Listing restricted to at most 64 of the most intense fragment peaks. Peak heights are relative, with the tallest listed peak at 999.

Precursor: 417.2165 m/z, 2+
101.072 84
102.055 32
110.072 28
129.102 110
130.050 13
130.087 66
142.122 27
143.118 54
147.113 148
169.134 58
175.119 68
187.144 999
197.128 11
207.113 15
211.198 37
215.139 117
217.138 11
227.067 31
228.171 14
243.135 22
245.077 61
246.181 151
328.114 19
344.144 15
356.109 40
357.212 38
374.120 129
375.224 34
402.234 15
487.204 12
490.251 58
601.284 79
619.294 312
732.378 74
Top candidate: TLEDEVK [0.99]
Error: +0.8 ppm
Share of listed intensity explained: 86%
Taxon: Bacillus subtilis
Order not shown by the fragments: none
Fragment annotation:
102.055 → immonium E
129.102 → y1-H2O
130.087 → y1-NH3
147.113 → y1
187.144 → a2
197.128 → b2-H2O
215.139 → b2
227.067 → internal-ED-H2O
228.171 → y2-H2O
243.135 → internal-LE
245.077 → internal-ED
246.181 → y2
344.144 → internal-DEV
356.109 → internal-EDE-H2O
357.212 → y3-H2O
374.120 → internal-EDE
375.224 → y3
487.204 → internal-LEDE
490.251 → y4
601.284 → y5-H2O
619.294 → y5
732.378 → y6

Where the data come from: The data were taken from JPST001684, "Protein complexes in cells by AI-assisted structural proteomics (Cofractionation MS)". Species sampled: Bacillus subtilis subsp. subtilis str. 168. Sample details: strain: 168. Peptides were produced with trypsin as the protease. The instrument used was Q Exactive.